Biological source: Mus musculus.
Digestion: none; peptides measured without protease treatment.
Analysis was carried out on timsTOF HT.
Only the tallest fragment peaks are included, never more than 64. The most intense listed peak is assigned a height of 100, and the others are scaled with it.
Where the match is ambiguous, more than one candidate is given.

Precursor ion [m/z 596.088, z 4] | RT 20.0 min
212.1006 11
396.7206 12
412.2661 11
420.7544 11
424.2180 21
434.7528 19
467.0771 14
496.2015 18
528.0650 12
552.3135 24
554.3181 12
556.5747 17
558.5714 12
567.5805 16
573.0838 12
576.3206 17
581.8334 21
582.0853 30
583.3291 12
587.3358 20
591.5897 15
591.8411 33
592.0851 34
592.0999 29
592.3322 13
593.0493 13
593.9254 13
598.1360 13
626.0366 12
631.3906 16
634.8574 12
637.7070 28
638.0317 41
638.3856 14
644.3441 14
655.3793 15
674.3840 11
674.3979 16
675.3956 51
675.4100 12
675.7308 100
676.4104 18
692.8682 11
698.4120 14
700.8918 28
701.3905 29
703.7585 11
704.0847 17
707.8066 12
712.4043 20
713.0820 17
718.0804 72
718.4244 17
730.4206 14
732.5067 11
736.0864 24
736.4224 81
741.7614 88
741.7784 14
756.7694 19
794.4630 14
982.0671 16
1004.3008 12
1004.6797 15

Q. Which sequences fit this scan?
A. GTAQIQRLIIAREHIEKYKN (0.99)

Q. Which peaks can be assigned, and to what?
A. 424.2180 -> y3 +YKN; 552.3135 -> y4 +K; 644.3441 -> y10^2; 700.8918 -> y11^2 +I; 637.7070 -> y15^3; 675.3956 -> y16^3 +I; 718.0804 -> y17^3 +Q; 741.7614 -> y18^3 +A; 556.5747 -> y18^4; 581.8334 -> y19^4 +T; 434.7528 -> b8^2; 794.4630 -> b14^2; 212.1006 -> b3-H2O; 591.5897 -> precursor-H2O^4; 582.0853 -> y19^4+i; 591.8411 -> precursor-H2O^4+i; 675.7308 -> y16^3+i; 701.3905 -> y11^2+i